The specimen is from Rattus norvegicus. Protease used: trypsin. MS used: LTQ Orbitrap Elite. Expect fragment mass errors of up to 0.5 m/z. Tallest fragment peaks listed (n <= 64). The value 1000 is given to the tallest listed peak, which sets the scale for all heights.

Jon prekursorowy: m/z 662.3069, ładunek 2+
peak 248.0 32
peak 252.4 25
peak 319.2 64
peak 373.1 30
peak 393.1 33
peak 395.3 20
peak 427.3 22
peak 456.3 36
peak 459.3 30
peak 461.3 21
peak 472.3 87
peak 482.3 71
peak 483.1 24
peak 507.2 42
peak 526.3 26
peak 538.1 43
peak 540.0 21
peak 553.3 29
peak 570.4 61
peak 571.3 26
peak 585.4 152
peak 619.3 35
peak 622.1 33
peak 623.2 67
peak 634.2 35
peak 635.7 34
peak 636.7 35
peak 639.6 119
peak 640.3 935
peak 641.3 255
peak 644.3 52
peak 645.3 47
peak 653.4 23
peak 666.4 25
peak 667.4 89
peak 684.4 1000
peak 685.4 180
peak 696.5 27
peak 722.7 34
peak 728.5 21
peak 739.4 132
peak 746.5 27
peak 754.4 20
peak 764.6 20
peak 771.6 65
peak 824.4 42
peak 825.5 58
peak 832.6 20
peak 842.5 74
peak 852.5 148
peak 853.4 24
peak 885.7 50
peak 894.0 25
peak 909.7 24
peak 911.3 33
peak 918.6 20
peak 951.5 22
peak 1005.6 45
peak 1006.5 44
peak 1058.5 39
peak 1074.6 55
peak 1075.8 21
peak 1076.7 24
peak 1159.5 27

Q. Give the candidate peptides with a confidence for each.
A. NEEVLVSAYAND
ID confidence: secure

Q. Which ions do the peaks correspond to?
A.
319.2 y3
472.3 b4
482.3 y4
483.1 y4 13C
553.3 y5
585.4 b5
640.3 y6
641.3 y6 13C
653.4 parent-H2O(2+)
666.4 b6-H2O
667.4 b6-NH3
684.4 b6
685.4 b6 13C
739.4 y7
754.4 b7-NH3
771.6 b7
825.5 b8-NH3
842.5 b8
852.5 y8
853.4 y8 13C
951.5 y9
1005.6 b9
1058.5 b10-H2O
1076.7 b10

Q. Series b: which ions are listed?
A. b4, b5, b6, b7, b8, b9 and b10.

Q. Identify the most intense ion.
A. m/z 684.4 is assigned as b6, that is, the first 6 residues (NEEVLV), charge 1+.

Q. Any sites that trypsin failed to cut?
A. No site was missed.